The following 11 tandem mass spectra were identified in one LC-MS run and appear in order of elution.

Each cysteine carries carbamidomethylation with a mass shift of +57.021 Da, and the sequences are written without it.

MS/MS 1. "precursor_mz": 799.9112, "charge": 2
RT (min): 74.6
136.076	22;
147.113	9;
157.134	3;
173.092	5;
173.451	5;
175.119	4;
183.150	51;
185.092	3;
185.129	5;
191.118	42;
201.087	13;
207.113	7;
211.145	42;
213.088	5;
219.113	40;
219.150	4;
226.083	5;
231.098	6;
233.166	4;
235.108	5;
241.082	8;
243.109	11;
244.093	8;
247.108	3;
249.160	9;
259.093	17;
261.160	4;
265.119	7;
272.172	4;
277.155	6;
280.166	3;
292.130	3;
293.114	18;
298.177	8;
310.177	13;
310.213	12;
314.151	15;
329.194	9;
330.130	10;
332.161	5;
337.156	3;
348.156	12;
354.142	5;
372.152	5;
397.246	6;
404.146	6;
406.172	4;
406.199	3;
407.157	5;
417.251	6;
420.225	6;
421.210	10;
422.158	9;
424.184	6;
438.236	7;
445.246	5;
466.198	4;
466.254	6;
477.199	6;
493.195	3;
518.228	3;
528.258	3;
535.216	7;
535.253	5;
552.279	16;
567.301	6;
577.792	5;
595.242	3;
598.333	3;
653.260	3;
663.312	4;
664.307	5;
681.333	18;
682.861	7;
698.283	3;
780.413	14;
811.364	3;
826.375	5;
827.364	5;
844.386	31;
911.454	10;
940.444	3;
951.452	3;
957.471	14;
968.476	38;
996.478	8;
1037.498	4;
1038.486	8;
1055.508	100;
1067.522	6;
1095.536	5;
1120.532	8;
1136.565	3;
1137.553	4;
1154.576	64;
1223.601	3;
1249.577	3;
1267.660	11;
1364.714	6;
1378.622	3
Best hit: FSPIVSGMVNTHGPR (prob. 0.99)
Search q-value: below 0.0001; From protein: tRNA uridine 5-carboxymethylaminomethyl modification enzyme MnmG 1 (mnmG1, Q8RHA1)
Ions assigned: 1055.508 (y10); 1154.576 (y11); 968.476 (y9); 314.151 (b3-H2O); 780.413 (y7); 310.213 (internal PIV); 1267.660 (y12); 911.454 (y8); 329.194 (y3); 298.177 (internal SPI); 1038.486 (y10-NH3); 207.113 (a2); 682.861 (y13++); 417.251 (a4); 466.254 (y4); 1364.714 (y13); 397.246 (internal SPIV); 567.301 (y5); 577.792 (y11++); 235.108 (b2); 445.246 (b4); 332.161 (b3); 175.119 (y1); 1137.553 (y11-NH3); 1037.498 (y10-H2O); 272.172 (y2); 528.258 (y10++); 280.166 (internal SPI-H2O); 951.452 (y9-NH3); 1136.565 (y11-H2O)
Likely co-fragmented peptide: FAEEYIYENQYK (2+, m/z 798.86): 147.113 (y1); 219.113 (b2); 310.177 (y2); 348.156 (b3); 438.236 (y3); 477.199 (b4); 552.279 (y4); 844.386 (y6); 957.471 (y7); 1120.532 (y8); 1249.577 (y9); 1378.622 (y10)

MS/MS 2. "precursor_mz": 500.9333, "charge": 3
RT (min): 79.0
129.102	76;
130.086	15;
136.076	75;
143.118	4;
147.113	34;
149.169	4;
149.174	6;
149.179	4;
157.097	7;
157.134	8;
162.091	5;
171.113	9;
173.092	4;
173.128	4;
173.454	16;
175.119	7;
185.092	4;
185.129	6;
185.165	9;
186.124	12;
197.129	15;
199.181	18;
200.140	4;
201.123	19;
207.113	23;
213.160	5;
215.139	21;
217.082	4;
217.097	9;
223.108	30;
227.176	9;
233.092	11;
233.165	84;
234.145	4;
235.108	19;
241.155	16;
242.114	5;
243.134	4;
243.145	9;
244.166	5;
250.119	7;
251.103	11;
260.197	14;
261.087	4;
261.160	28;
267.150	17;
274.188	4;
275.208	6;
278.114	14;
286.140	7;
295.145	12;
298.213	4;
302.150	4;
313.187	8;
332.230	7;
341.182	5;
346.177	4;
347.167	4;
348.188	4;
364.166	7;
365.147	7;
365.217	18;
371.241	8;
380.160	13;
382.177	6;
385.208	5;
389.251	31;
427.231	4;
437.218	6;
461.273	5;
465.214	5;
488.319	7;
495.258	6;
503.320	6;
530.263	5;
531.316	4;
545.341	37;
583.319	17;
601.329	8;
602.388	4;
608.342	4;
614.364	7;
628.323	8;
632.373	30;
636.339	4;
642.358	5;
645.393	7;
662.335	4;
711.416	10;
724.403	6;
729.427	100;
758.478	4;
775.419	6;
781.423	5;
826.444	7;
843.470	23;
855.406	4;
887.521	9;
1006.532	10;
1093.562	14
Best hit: LFFSYNPSGVGGKK (prob. 0.99)
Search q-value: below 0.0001; From protein: Autotransporter beta-domain protein (HMPREF0397_0697, D5RBW2)
Ions assigned: 729.427 (y8); 233.165 (a2); 129.102 (y1-H2O); 136.076 (Imm-Y); 545.341 (y6); 147.113 (y1); 389.251 (y4); 223.108 (internal SY-CO); 632.373 (y7); 261.160 (b2); 207.113 (internal FS-CO); 843.470 (y9); 235.108 (internal FS); 365.217 (y8++); 267.150 (internal FF-CO); 130.086 (y1-NH3); 278.114 (internal YN); 1093.562 (y11); 295.145 (internal FF); 186.124 (internal GK); 251.103 (internal SY); 233.092 (internal SY-H2O); 1006.532 (y10); 711.416 (y8-H2O); 243.145 (internal GGK); 217.097 (internal FS-H2O); 371.241 (y4-H2O); 364.166 (internal FFS-H2O); 488.319 (y5); 614.364 (y7-H2O); 157.097 (internal GV); 365.147 (internal SYN); 250.119 (internal YN-CO); 332.230 (y3); 826.444 (y9-NH3); 382.177 (internal FFS); 495.258 (b4); 275.208 (y2); 242.114 (internal PSG); 341.182 (internal PSGV); 185.092 (internal PS)

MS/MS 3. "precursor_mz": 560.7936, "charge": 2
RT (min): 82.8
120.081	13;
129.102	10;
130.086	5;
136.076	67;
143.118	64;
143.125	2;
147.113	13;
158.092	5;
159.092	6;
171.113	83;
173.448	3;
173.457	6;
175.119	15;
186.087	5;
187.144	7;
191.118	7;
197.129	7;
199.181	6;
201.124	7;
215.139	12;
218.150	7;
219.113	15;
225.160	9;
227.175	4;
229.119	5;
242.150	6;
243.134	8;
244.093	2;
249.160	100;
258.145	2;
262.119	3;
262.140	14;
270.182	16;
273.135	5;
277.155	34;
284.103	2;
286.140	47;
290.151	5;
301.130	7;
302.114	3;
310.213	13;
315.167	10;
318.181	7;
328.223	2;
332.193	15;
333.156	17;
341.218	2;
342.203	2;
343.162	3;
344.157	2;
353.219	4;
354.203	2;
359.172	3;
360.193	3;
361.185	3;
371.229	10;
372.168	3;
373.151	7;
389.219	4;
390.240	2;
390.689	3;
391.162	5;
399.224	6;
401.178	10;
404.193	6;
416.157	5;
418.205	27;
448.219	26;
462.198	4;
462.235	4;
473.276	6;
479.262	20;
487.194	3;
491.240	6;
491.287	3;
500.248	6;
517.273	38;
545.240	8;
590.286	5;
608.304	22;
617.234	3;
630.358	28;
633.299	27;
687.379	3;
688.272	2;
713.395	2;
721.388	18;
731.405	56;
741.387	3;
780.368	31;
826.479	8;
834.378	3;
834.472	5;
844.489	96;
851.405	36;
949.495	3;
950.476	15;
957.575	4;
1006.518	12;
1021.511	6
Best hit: VAVAFANWDK (prob. 0.99)
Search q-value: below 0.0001; From protein: Pyridoxamine 5'-phosphate oxidase family protein (pdxH2, D5RCF9)
Ions assigned: 171.113 (b2); 143.118 (a2); 851.405 (y7); 780.368 (y6); 633.299 (y5); 448.219 (y3); 333.156 (internal FAN); 270.182 (b3); 950.476 (y8); 262.140 (y2); 147.113 (y1); 120.081 (Imm-F); 129.102 (y1-H2O); 545.240 (y4-NH3); 318.181 (internal VAF); 1021.511 (y9); 159.092 (Imm-W); 404.193 (internal AFAN); 242.150 (internal AVA); 416.157 (internal NWD); 290.151 (internal AFA); 130.086 (y1-NH3); 389.219 (internal AVAF); 834.378 (y7-NH3); 372.168 (internal ANW); 390.689 (y6++); 487.194 (internal ANWD); 341.218 (b4)
Likely co-fragmented peptide: YILTIVGGER (2+, m/z 560.82): 175.119 (y1); 277.155 (b2); 361.185 (y3); 390.240 (b3); 418.205 (y4); 491.287 (b4); 517.273 (y5); 630.358 (y6); 731.405 (y7); 844.489 (y8); 957.575 (y9)

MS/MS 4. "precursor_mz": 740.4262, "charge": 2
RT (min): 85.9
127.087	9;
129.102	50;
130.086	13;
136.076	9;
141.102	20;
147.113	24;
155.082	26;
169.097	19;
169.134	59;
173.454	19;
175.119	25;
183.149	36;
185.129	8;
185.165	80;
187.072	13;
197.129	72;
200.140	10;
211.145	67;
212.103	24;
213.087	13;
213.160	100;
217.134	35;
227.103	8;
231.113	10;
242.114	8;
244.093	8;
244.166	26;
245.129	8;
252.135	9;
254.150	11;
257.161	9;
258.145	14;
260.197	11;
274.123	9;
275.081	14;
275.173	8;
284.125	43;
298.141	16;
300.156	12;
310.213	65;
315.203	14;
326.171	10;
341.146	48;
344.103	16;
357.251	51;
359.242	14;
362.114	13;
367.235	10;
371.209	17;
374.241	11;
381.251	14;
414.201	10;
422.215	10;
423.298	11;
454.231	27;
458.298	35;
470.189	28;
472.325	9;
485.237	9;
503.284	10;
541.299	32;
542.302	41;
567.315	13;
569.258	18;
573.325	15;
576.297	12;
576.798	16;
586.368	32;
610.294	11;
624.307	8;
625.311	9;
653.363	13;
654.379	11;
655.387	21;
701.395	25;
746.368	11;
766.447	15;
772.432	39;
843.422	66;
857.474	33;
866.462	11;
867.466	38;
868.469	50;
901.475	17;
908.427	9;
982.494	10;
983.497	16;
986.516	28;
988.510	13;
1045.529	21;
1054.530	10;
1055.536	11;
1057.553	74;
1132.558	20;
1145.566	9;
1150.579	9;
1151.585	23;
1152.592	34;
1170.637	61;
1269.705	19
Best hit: IPVIAEGNIDTPLK (prob. 0.99)
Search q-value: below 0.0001; From protein: Putative N-acetylmannosamine-6-phosphate 2-epimerase (nanE, Q8RDN5)
Ions assigned: 1057.553 (y10); 211.145 (b2); 310.213 (b3); 1170.637 (y11); 357.251 (y3); 129.102 (y1-H2O); 183.149 (a2); 458.298 (y4); 857.474 (y8); 986.516 (y9); 147.113 (y1); 1269.705 (y12); 573.325 (y5); 381.251 (internal PVIA); 567.315 (internal PVIAEG); 130.086 (y1-NH3); 423.298 (b4); 260.197 (y2); 414.201 (internal EGNI)
Likely co-fragmented peptide: EGIICNSISPGPFPNEEVQK (3+, m/z 739.03): 187.072 (b2); 275.173 (y2); 300.156 (b3); 374.241 (y3); 503.284 (y4); 746.368 (y6); 843.422 (y7)

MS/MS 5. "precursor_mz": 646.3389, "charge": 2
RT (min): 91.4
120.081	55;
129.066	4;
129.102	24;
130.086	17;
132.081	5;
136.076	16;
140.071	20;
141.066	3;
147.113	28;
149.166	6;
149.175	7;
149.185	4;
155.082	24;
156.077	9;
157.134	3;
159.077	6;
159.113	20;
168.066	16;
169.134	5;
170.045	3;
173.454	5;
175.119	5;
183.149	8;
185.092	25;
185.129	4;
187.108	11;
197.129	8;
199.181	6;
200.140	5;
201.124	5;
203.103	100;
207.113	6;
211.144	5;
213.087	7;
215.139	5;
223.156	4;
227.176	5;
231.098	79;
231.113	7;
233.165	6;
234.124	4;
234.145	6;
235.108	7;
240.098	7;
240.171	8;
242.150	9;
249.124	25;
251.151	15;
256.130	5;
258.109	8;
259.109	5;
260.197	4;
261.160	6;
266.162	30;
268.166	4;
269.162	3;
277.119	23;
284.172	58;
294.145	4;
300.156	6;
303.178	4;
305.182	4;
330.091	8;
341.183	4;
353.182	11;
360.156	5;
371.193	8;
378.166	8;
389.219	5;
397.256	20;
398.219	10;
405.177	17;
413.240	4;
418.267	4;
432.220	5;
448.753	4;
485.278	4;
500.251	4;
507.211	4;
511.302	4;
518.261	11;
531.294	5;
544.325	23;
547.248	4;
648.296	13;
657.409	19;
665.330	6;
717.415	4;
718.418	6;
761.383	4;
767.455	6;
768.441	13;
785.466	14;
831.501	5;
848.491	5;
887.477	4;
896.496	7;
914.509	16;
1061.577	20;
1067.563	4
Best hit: TEFEQLFLHK (prob. 0.99)
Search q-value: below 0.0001; From protein: Bifunctional glycosyltransferase/methyltransferase (trmB, Q8R6G8)
Ions assigned: 203.103 (a2); 231.098 (b2); 284.172 (y2); 120.081 (Imm-F); 266.162 (y2-H2O); 147.113 (y1); 249.124 (internal EF-CO); 129.102 (y1-H2O); 277.119 (internal EF); 544.325 (y4); 1061.577 (y8); 397.256 (y3); 657.409 (y5); 405.177 (internal FEQ); 130.086 (y1-NH3); 914.509 (y7); 251.151 (internal LH); 785.466 (y6); 768.441 (y6-NH3); 353.182 (internal EQL-H2O); 518.261 (internal FEQL); 398.219 (internal FLH); 242.150 (internal QL); 371.193 (internal EQL); 378.166 (b3); 258.109 (internal EQ); 896.496 (y7-H2O); 213.087 (b2-H2O); 240.098 (internal EQ-H2O); 261.160 (internal LF); 233.165 (internal LF-CO); 389.219 (internal QLF); 360.156 (b3-H2O); 531.294 (y8++); 259.109 (internal EF-H2O); 223.156 (internal LH-CO); 448.753 (y7-H2O++); 507.211 (b4); 511.302 (internal LFLH)

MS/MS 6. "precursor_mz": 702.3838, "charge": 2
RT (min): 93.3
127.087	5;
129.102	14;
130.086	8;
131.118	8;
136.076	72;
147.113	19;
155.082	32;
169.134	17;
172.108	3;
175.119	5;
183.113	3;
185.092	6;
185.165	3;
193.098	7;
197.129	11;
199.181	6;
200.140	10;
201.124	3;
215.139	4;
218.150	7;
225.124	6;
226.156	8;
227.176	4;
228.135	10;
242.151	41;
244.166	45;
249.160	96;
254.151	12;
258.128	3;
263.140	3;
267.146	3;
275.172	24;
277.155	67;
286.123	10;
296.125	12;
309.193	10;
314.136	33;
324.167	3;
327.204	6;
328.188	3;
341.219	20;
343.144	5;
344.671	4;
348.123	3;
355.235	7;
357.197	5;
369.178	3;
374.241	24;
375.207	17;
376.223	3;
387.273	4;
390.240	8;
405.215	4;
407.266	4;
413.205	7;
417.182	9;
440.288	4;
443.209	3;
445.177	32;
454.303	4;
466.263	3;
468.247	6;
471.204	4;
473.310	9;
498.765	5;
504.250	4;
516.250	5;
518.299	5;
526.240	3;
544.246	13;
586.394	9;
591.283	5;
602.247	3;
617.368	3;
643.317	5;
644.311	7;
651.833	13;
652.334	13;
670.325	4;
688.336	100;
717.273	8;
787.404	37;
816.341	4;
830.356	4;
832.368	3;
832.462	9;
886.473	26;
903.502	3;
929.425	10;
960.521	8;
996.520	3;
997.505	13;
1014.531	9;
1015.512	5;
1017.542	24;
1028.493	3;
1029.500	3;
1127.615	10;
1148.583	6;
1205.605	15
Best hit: YLLQVVPSEMPK (prob. 0.99)
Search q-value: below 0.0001; From protein: SpoIID/LytB domain protein (HMPREF0397_1364, D5RDS9)
Ions assigned: 688.336 (y6); 249.160 (a2); 136.076 (Imm-Y); 277.155 (b2); 244.166 (y2); 242.151 (internal LQ); 787.404 (y7); 314.136 (internal PSE); 445.177 (internal PSEM); 886.473 (y8); 341.219 (internal LQV); 147.113 (y1); 375.207 (y3); 169.134 (internal VP-CO); 129.102 (y1-H2O); 997.505 (y9-NH3); 296.125 (internal PSE-H2O); 197.129 (internal VP); 1127.615 (y10); 200.140 (internal QV-CO); 228.135 (internal QV); 1014.531 (y9); 130.086 (y1-NH3); 226.156 (y2-H2O); 390.240 (b3); 355.235 (internal LLQ); 413.205 (internal VPSE); 199.181 (internal LL-CO); 327.204 (internal QVV); 185.092 (internal PS); 591.283 (y5); 518.299 (b4); 498.765 (y9-H2O++); 357.197 (y3-H2O); 670.325 (y6-H2O); 227.176 (internal LL); 504.250 (y4); 344.671 (y6++); 454.303 (internal LLQV); 440.288 (internal LQVV); 996.520 (y9-H2O); 348.123 (internal SEM); 617.368 (b5)

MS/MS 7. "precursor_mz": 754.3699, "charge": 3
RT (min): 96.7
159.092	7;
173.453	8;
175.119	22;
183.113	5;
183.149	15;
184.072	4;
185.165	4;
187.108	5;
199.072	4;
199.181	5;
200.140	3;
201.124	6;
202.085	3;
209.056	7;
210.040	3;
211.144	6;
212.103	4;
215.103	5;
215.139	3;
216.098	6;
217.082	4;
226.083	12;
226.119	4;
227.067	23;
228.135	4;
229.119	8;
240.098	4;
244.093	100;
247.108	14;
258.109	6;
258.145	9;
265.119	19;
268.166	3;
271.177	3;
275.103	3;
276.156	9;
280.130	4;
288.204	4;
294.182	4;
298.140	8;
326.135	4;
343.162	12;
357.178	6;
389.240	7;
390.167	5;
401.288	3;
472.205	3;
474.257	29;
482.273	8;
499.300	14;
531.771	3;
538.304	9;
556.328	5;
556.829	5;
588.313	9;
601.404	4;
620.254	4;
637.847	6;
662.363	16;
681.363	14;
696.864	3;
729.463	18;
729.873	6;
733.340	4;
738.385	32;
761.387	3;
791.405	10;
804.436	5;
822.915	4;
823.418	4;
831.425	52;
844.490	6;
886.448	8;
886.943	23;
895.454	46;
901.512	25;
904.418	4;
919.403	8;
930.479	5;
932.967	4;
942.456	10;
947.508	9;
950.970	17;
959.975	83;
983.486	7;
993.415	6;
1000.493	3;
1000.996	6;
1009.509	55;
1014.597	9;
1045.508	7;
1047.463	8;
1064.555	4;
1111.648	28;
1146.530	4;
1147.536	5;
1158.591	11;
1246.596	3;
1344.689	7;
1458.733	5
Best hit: DQVEQWNSVLDREYPNLR (prob. 0.99)
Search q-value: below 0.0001; From protein: Peptidyl-prolyl cis-trans isomerase (HMPREF0397_1674, D5REN9)
Ions assigned: 244.093 (b2); 959.975 (y15++); 1009.509 (y16++); 831.425 (y13++); 895.454 (y14++); 738.385 (y12++); 474.257 (y7++); 886.943 (y14-NH3++); 227.067 (b2-NH3); 175.119 (y1); 950.970 (y15-H2O++); 662.363 (y5); 681.363 (y11++); 499.300 (y4); 343.162 (b3); 226.083 (b2-H2O); 1158.591 (y9-NH3); 791.405 (y6); 947.508 (y7); 588.313 (y9++); 482.273 (y4-NH3); 229.119 (internal VE); 886.448 (y14-H2O++); 1045.508 (y8-NH3); 159.092 (Imm-W); 1344.689 (y11-NH3); 729.873 (y12-NH3++); 258.109 (internal EQ); 357.178 (internal QVE); 201.124 (internal VE-CO); 216.098 (a2); 1000.996 (y16-NH3++); 637.847 (y10++); 187.108 (internal SV); 1458.733 (y12-NH3); 930.479 (y7-NH3); 390.167 (internal EYP); 823.418 (y13-NH3++ M+1); 288.204 (y2); 228.135 (internal QV); 212.103 (internal PN); 240.098 (internal EQ-H2O); 326.135 (b3-NH3); 822.915 (y13-NH3++); 200.140 (internal QV-CO); 472.205 (b4); 271.177 (y2-NH3); 531.771 (y8++)

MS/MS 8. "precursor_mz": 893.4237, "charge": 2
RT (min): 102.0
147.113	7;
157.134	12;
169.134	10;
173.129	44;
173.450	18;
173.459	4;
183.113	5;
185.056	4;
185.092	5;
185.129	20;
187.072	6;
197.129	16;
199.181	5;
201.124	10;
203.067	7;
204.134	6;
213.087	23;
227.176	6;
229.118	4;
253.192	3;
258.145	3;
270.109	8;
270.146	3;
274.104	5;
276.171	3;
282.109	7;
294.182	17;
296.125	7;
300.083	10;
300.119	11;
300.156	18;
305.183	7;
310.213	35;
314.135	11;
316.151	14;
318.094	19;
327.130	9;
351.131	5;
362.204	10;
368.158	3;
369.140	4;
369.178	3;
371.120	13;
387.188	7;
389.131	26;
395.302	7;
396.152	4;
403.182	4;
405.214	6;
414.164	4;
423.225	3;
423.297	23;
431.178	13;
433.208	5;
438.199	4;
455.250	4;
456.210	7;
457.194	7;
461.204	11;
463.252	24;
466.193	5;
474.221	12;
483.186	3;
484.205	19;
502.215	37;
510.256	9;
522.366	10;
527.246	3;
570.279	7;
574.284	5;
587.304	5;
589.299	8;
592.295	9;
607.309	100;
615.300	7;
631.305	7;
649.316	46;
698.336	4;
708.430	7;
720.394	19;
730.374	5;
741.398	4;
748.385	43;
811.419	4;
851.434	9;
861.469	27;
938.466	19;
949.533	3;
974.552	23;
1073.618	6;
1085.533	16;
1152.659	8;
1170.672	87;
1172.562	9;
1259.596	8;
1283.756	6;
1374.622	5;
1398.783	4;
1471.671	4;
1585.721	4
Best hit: SIGGPDSSFSMLPSEFK (prob. 0.99)
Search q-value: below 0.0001; From protein: Pseudaminic acid synthase (pseI, D5RFF8)
Ions assigned: 607.309 (y5); 173.129 (a2); 938.466 (y8); 720.394 (y6); 294.182 (y2); 1085.533 (y9); 300.119 (internal PDS); 314.135 (internal PSE); 461.204 (internal PSEF); 201.124 (b2); 510.256 (y4); 1172.562 (y10); 327.130 (internal GGPD); 851.434 (y7); 589.299 (y5-H2O); 270.109 (internal GPD); 1259.596 (y11); 296.125 (internal PSE-H2O); 282.109 (internal PDS-H2O); 147.113 (y1); 405.214 (y3-H2O); 183.113 (b2-H2O); 1374.622 (y12); 1585.721 (y15); 1471.671 (y13); 423.225 (y3); 527.246 (b6); 258.145 (b3); 276.171 (y2-H2O)

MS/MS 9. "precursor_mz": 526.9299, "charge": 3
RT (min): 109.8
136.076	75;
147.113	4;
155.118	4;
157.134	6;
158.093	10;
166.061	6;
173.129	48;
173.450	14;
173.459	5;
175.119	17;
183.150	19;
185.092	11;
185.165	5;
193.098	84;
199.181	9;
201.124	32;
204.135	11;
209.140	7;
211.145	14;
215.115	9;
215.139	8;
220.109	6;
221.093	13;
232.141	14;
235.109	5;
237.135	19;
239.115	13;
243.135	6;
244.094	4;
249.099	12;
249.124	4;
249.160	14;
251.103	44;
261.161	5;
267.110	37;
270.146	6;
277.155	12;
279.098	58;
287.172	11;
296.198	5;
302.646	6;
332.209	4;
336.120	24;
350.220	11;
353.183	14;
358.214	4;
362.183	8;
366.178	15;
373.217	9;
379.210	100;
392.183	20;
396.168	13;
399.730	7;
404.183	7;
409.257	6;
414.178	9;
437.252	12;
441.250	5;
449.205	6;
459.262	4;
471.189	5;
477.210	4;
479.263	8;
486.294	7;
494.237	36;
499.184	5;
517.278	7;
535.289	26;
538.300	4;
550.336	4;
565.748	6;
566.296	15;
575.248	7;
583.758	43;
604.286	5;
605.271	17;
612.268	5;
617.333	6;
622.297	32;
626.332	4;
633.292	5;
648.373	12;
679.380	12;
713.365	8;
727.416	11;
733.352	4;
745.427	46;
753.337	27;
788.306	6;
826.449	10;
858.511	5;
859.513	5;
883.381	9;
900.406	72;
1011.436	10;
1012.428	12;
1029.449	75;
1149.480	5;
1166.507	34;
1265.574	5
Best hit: LSLVHEFMQDFGR (prob. 0.99)
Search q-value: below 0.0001; From protein: Uncharacterized protein (HMPREF0397_0518, D5RBD3)
Ions assigned: 379.210 (y3); 1029.449 (y8); 900.406 (y7); 173.129 (a2); 583.758 (y9++); 267.110 (internal HE); 494.237 (y4); 1166.507 (y9); 201.124 (b2); 622.297 (y5); 753.337 (y6); 237.135 (internal VH); 605.271 (y5-NH3); 175.119 (y1); 366.178 (internal VHE); 232.141 (y2); 396.168 (internal HEF-H2O); 239.115 (internal HE-CO); 437.252 (internal SLVH); 249.099 (internal HE-H2O); 1012.428 (y8-NH3); 679.380 (b6); 350.220 (internal LVH); 1011.436 (y8-H2O); 158.093 (y1-NH3); 826.449 (b7); 883.381 (y7-NH3); 215.115 (y2-NH3); 414.178 (internal HEF); 479.263 (internal LVHE); 362.183 (y3-NH3); 575.248 (y9-NH3++); 209.140 (internal VH-CO); 302.646 (y5-H2O++); 296.198 (b3-H2O); 1265.574 (y10); 604.286 (y5-H2O); 1149.480 (y9-NH3); 633.292 (y10++); 477.210 (y4-NH3); 244.094 (internal QD); 733.352 (y12++); 550.336 (b5)

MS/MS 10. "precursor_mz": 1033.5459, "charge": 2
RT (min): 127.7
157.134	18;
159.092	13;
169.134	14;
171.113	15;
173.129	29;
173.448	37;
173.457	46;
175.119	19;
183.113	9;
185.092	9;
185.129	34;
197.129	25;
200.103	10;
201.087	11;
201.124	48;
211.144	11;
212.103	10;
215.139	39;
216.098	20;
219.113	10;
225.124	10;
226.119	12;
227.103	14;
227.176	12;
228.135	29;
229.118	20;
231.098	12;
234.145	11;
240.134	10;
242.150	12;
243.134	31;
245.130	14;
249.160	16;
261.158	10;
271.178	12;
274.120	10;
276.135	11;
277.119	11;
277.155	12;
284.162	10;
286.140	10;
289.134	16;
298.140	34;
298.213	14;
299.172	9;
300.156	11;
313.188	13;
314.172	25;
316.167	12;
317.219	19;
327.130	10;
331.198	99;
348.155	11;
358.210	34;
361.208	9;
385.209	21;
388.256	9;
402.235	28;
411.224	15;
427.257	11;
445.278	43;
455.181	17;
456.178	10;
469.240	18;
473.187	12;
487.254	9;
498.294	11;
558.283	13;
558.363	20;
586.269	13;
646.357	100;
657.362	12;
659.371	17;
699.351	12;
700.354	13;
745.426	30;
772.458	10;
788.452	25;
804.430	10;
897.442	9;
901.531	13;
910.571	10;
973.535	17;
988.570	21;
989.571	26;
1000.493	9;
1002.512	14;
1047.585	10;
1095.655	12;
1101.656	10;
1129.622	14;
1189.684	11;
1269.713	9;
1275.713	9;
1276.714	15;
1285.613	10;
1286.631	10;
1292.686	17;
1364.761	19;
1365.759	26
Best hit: AIIEAFEYGVLDVPFAPSK (prob. 0.99)
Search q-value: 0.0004; From protein: Glutamate mutase epsilon subunit (glmE, Q8RHY5)
Ions assigned: 646.357 (y6); 331.198 (y3); 185.129 (b2); 745.426 (y7); 402.235 (y4); 314.172 (y3-NH3); 385.209 (y4-NH3); 157.134 (a2); 1292.686 (y12); 973.535 (y9); 1129.622 (y11); 298.213 (b3); 313.188 (y3-H2O); 316.167 (internal PFA); 427.257 (b4); 348.155 (internal EAF); 234.145 (y2); 498.294 (b5)

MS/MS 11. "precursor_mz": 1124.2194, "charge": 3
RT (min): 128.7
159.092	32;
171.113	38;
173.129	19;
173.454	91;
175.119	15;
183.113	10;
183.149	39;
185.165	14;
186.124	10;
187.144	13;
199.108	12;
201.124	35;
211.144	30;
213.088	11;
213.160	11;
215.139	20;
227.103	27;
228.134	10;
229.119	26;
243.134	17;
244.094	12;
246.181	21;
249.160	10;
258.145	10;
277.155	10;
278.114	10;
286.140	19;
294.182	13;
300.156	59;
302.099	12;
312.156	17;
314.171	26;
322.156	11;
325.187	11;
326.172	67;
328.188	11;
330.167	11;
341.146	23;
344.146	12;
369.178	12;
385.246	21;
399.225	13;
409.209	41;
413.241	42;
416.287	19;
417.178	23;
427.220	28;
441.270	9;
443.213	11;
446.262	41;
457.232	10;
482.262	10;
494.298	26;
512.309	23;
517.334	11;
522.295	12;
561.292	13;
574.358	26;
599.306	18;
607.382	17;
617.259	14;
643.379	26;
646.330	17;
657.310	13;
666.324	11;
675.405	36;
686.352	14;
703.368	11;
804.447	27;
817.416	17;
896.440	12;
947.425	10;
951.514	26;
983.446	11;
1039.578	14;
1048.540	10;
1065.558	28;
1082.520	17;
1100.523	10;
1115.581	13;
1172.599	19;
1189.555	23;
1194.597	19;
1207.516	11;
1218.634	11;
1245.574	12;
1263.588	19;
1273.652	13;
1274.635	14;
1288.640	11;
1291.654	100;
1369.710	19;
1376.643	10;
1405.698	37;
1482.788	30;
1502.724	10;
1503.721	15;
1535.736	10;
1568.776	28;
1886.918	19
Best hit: VAELVDEGTWYPLNTLYNPENFETGTGIVK selected as M+1 (prob. 0.90)
Ions assigned: 1291.654 (y12); 300.156 (b3); 413.241 (b4); 171.113 (b2); 1405.698 (y13); 675.405 (y7); 159.092 (Imm-W); 1065.558 (y10); 804.447 (y8); 494.298 (b5-H2O); 574.358 (y6); 314.171 (internal AEL); 951.514 (y9); 512.309 (b5); 341.146 (internal NPE); 246.181 (y2); 385.246 (a4); 1263.588 (b11); 1194.597 (y11); 416.287 (y4); 1082.520 (b10-H2O); 646.330 (y12++); 617.259 (internal PENFE); 1274.635 (y12-NH3); 1273.652 (y12-H2O); 344.146 (internal VDE); 302.099 (internal DEG); 1245.574 (b11-H2O); 896.440 (b9-H2O); 517.334 (y5); 325.187 (internal PLN); 328.188 (internal LVD); 457.232 (internal ELVD); 1100.523 (b10); 1048.540 (y10-NH3)

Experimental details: The sample comes from Fusobacterium nucleatum subsp. nucleatum ATCC 23726. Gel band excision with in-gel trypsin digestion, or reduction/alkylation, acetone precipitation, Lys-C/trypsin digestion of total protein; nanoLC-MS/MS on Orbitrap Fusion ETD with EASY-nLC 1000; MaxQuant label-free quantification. The sample: strain: ATCC 23726; material: cells; genome: NZ_CP028109.1. The peptides result from digestion with trypsin. Precursors were fragmented using HCD; instrument: Orbitrap Fusion.